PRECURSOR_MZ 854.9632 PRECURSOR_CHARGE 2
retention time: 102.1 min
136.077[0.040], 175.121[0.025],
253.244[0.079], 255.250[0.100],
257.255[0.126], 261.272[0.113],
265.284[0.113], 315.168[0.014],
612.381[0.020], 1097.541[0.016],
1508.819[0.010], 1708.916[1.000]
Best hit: (tmtpro)-GIEGAYSDNPIIR, 0.60; something else, 0.40
Measured neutral mass: 1707.912 Da
Interpreted peaks:
175.121 → y1
612.381 → y5
1097.541 → b8
1708.916 → p
136.077 → imm. Y

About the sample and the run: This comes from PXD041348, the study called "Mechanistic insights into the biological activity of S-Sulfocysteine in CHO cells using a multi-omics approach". The sample comes from Cricetulus griseus. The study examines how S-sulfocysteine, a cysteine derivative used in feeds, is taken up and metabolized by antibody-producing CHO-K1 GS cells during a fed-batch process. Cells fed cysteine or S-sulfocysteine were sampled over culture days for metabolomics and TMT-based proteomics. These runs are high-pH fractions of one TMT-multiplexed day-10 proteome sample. Sample details: run type: fraction series; strain: CHO-K1 GS; material: cells; extract: tryptic peptides, high pH reversed-phase fraction; fraction: fraction 2. Enzyme: trypsin. The mass spectrometer used for acquisition was timsTOF Pro.